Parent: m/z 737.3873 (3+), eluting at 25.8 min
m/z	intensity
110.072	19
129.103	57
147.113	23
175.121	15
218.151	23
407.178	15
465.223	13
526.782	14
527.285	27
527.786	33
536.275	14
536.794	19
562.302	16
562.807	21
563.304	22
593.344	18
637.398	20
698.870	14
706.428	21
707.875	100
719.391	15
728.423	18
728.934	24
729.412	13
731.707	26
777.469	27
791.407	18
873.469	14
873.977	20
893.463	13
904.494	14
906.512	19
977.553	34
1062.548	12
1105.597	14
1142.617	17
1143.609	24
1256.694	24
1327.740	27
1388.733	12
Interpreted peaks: 175.121 -> y1; 593.344 -> y5; 706.428 -> y6; 777.469 -> y7; 906.512 -> y8; 977.553 -> y9; 1105.597 -> y10; 1388.733 -> y13; 873.469 -> y17++; 465.223 -> b5; 731.707 -> parent-NH3+++; 110.072 -> imm(H); 873.977 -> y17++ 13C
Best match: AAANHAASKPDAQAEALSLFAR [0.90]
Theoretical neutral mass: 2209.1240 Da
Error: +7.3 ppm
Bond coverage: 9 of 21
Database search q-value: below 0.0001
From protein: Small mechanosensitive ion channel (C3Y92_04385, A0A4P6HKU1)
Location: 471-492
Precursor neutral mass: 2209.140 Da
Order taken from the database: A1-H5, A6-K9, P10-A12, S18-A21

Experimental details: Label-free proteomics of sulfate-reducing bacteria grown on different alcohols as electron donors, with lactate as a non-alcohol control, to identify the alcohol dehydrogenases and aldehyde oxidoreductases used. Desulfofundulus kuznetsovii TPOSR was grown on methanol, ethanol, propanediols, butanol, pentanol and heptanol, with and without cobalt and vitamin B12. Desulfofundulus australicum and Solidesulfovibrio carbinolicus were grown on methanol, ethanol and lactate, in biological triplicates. Sample details: material: cells; genotype: wild type; treatment: electron donor: ethanol; dose: 20 mM; medium: sulfate basal medium with cobalt and vitamin B12; time: mid-exponential phase. Peptides were generated by digestion with trypsin. These are HCD spectra acquired on Orbitrap Exploris 480.